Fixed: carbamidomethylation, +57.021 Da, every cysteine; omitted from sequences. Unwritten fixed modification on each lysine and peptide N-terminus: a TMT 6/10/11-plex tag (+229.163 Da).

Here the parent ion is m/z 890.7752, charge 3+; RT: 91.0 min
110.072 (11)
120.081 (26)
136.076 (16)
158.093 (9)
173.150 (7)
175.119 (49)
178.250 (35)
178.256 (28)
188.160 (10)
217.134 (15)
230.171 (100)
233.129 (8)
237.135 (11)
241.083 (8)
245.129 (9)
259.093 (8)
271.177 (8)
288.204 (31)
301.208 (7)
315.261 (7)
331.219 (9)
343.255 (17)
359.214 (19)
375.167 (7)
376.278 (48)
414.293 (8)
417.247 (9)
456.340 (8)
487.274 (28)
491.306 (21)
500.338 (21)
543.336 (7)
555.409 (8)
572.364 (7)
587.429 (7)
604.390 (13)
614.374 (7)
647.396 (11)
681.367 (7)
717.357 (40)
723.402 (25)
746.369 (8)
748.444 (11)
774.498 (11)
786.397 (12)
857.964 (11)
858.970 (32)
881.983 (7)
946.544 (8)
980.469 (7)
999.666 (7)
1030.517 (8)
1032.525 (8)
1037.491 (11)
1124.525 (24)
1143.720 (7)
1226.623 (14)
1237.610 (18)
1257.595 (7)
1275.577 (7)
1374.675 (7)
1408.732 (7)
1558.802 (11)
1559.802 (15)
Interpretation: EQPRPYNFGDISGSFAEEEIR
How sure: very strong
Chemical formula: C115[13C]4H177N30[15N]O39; Precursor error: +4.2 ppm; Explained intensity: 45%; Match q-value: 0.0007; Protein: Propeptide PepSY amd peptidase M4 (Dhaf_1316, B8G254); Location: 572-592; Species: Desulfitobacterium hafniense; Precursor neutral mass: 2669.304 Da; Order taken from the database: P3-D10, S14-F15, A16-E18
Fragment matches: 230.171 tag ion | 175.119 y1 | 717.357 b10 2+ | 288.204 y2 | 487.274 b2 | 120.081 immonium F | 723.402 b4-NH3 | 1124.525 y10 | 359.214 b1 | 1237.610 y11 | 136.076 immonium Y | 1037.491 y9 | 331.219 a1 | 158.093 y1-NH3 | 417.247 y3 | 271.177 y2-NH3 | 746.369 y6 | 980.469 y8 | 375.167 internal PYN

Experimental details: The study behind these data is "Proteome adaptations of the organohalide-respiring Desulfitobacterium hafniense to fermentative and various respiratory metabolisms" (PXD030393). Species: Desulfitobacterium hafniense DCB-2. Sample details: strain: DCB-2; material: cells; extract: OFF-Gel peptide fraction; fraction: 01. The peptides come from proteins digested with trypsin. Fragmentation by HCD; spectra measured on Orbitrap Fusion Lumos.